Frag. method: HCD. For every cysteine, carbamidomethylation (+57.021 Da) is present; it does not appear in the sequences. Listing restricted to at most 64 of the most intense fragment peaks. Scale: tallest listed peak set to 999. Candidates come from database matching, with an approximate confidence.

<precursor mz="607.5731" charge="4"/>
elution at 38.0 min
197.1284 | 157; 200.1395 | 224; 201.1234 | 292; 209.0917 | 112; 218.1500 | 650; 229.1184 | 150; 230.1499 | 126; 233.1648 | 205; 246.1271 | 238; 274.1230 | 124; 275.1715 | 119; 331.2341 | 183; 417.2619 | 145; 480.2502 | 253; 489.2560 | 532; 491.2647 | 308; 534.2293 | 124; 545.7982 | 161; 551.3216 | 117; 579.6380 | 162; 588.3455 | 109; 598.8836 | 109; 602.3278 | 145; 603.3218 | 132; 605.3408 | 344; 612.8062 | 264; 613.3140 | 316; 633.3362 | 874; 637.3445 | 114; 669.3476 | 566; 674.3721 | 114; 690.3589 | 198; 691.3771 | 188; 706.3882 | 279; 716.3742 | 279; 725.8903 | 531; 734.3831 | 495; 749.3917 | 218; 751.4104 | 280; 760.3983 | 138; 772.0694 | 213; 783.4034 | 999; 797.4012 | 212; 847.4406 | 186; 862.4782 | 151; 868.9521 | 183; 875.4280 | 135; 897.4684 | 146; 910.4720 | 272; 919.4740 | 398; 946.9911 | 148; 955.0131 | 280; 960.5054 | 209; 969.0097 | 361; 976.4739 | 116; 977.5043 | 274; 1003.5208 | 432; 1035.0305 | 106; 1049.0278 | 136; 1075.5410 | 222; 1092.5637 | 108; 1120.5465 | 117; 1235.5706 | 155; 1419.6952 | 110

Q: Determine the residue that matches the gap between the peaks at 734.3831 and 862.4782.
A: The difference is 128.0951, which corresponds to lysine (K), residue mass 128.0950.

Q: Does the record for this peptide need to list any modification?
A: No, nothing to report.

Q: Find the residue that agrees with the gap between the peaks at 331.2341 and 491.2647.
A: For a gap of 160.0306, the match is cysteine (C) with carbamidomethylation, with residue mass 160.0306.

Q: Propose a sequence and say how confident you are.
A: LFRSETKDLLFRDDTVCLAK
Probability: 99%

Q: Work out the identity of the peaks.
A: y_2-H2O (200.14), y_2-NH3 (201.12), y_2 (218.15), DL internal (229.12), TK internal (230.15), a_2 (233.16), CL-CO internal (246.13), CL internal (274.12), y_3 (331.23), b_3 (417.26), b_8-H2O++ (480.25), b_8++ (489.26), y_4 (491.26), FRDD internal (534.23), b_9++ (545.80), b_14+++ (579.64), parent-NH3++++ (603.32), a_5 (605.34), y_10++ (612.81), b_15+++ (613.31), b_5 (633.34), y_11++ (669.35), y_6 (691.38), a_6 (706.39), b_6-H2O (716.37), y_12++ (725.89), b_6 (734.38), y_19+++ (772.07), y_13++ (783.40), b_7 (862.48), b_14++ (868.95), b_15-H2O++ (910.47), b_15++ (919.47), b_16-NH3++ (960.51), b_16++ (969.01), b_8 (977.50), b_17++ (1049.03), y_18-NH3++ (1075.54)

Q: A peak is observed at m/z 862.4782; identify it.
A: What appears at m/z 862.4782 is b_7, namely the first 7 residues (LFRSETK), charge 1+.

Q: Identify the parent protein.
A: Serotransferrin (TF, P02787), residues 640 to 659.

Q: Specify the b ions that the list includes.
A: b3, b5, b6, b7, b8, b9, b14, b15, b16 and b17.

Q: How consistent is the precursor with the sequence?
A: The calculated m/z equals 607.5730; accordingly, the error equals +0.2 ppm.